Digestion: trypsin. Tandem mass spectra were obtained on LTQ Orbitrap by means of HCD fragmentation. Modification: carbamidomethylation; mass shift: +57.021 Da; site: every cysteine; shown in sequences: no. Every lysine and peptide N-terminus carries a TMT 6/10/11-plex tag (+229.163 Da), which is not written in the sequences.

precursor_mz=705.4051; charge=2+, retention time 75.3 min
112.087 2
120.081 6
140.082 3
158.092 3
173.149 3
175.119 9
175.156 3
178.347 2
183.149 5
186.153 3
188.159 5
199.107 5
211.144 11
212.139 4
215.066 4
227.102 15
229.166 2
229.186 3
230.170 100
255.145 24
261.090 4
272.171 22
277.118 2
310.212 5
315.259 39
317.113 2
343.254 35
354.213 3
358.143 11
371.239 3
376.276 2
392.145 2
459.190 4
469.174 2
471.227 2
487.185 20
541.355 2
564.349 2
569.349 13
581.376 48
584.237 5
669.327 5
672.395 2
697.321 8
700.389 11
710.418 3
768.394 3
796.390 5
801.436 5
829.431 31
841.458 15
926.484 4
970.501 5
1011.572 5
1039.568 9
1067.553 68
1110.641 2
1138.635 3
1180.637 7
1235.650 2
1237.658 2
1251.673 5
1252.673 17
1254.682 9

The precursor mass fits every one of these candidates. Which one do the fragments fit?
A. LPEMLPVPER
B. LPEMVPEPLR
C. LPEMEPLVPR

LPEMEPLVPR, labeled C. Count the b and y ions that match: 8 for A, 8 for B and 15 for C.

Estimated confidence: 0.99
Peaks accounted for: 230.170 (tag ion) | 1067.553 (y9) | 581.376 (y5) | 315.259 (a1) | 343.254 (b1) | 829.431 (b5) | 255.145 (y2-NH3) | 272.171 (y2) | 487.185 (internal PEME) | 227.102 (internal PE) | 841.458 (y7) | 569.349 (b3) | 211.144 (internal PL) | 700.389 (b4) | 358.143 (internal PEM) | 175.119 (y1) | 1039.568 (b7) | 697.321 (internal PEMEPL) | 970.501 (y8) | 801.436 (a5) | 183.149 (internal PL-CO) | 199.107 (internal PE-CO) | 1011.572 (a7) | 310.212 (internal PLV) | 584.237 (internal PEMEP) | 261.090 (internal EM) | 926.484 (b6) | 371.239 (y3) | 354.213 (y3-NH3) | 710.418 (y6) | 1138.635 (b8) | 158.092 (y1-NH3) | 564.349 (y5-NH3) | 672.395 (a4) | 541.355 (a3) | 112.087 (Imm-R-NH3) | 1110.641 (a8) | 471.227 (internal MEPL)